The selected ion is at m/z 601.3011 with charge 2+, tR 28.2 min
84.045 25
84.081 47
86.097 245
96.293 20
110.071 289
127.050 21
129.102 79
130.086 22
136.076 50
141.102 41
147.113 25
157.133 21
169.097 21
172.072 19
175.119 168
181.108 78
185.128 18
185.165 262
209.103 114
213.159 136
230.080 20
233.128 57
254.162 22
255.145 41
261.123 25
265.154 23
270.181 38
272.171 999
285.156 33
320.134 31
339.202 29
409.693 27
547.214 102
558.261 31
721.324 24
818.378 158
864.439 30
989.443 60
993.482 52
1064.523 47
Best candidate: VLGNPYGNDPR
Estimated confidence: 0.99
Intensity explained: 70% | Cleavages seen: 7 of 10 | Organism: Escherichia coli | Measured neutral mass: 1200.588 Da
What each peak is: immonium L/I 86.097, immonium Y 136.076, internal-GN 172.072, y1 175.119, a2 185.165, b2 213.159, internal-PY-CO 233.128, y2-H2O 254.162, y2-NH3 255.145, internal-PY 261.123, b3 270.181, y2 272.171, internal-LGN 285.156, y7^2+ 409.693, internal-PYGND 547.214, y5 558.261, y6 721.324, y7 818.378, y9 989.443

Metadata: The sample under study is from Escherichia coli. Digested with trypsin. For these measurements the instrument was Q Exactive and fragmentation was done by HCD.